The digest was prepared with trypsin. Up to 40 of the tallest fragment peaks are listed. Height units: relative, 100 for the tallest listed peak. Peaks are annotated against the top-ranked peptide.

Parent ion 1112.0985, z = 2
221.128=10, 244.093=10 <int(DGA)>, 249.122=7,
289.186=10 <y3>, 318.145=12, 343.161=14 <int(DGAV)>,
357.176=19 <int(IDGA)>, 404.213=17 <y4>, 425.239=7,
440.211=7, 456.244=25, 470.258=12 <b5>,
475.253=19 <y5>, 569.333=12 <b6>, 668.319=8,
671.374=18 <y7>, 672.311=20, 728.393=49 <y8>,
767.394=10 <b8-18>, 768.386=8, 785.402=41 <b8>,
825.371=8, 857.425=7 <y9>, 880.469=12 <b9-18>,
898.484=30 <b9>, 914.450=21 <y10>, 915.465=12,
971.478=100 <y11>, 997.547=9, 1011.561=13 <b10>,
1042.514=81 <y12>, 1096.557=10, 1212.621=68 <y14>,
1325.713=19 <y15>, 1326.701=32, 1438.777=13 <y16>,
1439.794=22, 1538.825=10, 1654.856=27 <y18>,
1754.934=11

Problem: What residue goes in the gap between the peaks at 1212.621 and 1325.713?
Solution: Peak-to-peak difference 113.092; matches leucine or isoleucine (L/I), residue mass 113.084.

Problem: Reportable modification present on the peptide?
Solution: No, none.

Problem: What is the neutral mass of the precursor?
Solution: It comes to 2222.182 Da, via (m/z − 1.00728) × 2.

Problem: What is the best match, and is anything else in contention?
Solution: IIDGAVSELLVAAGGEGPVADAAK
Confidence: firm, 99%

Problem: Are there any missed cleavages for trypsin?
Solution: Zero.

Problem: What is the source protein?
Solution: Thiaminase-2/PQQC domain-containing protein (SMACR_01058, A0A8S8ZRV8), residues 418 to 441.

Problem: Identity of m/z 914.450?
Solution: You are looking at y10 at m/z 914.450, which corresponds to the last 10 residues (GEGPVADAAK), charge 1+.

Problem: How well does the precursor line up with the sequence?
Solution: +1.4 ppm, based on a calculated m/z of 1112.0970.